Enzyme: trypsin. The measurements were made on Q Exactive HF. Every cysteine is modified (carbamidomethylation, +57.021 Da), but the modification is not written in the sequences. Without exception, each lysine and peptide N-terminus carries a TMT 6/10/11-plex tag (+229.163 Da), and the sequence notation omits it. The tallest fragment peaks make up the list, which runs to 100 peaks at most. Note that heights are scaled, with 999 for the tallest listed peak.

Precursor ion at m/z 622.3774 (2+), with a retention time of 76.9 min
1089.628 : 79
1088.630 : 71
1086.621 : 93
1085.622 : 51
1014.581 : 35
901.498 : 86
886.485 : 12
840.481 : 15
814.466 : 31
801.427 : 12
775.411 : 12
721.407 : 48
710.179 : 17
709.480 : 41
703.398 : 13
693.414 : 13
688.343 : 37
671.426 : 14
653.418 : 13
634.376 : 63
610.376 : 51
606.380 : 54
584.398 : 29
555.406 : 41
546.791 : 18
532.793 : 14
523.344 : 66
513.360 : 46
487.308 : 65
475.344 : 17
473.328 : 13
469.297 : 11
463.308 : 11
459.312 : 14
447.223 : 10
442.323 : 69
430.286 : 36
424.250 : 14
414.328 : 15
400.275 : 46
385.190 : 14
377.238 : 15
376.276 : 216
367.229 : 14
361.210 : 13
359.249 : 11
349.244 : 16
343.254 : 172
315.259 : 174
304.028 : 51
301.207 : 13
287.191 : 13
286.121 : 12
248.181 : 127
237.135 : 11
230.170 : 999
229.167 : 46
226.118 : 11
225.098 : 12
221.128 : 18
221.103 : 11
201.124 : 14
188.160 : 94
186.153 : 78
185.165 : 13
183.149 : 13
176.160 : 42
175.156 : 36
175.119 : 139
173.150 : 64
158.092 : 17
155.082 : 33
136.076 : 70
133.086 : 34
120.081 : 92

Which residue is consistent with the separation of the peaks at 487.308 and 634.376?
Here the gap is 147.068, a match for phenylalanine (F) with its residue mass of 147.068.

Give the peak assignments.
230.170 (tag ion) | 376.276 (y1+) | 315.259 (a1+) | 343.254 (b1+) | 120.081 (immonium F) | 901.498 (y6+) | 523.344 (y2+) | 487.308 (b3+) | 634.376 (b4+) | 606.380 (a4+) | 610.376 (y3+) | 721.407 (b5+) | 430.286 (b2+) | 814.466 (y5+) | 459.312 (a3+) | 693.414 (a5+) | 703.398 (b5-H2O+) | 359.249 (y1-NH3+) | 469.297 (b3-H2O+)

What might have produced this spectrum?
LSGFSFK (confidence 0.99)

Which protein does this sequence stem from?
Myristoylated alanine-rich C-kinase substrate (Marcks, P26645), residues 159 to 165.

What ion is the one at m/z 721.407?
For m/z 721.407, the assignment is b5+: the first 5 residues (LSGFS), charge 1+.

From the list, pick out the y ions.
y1, y2, y3, y5 and y6.

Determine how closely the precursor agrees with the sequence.
+2.0 ppm, based on a calculated m/z of 622.3762.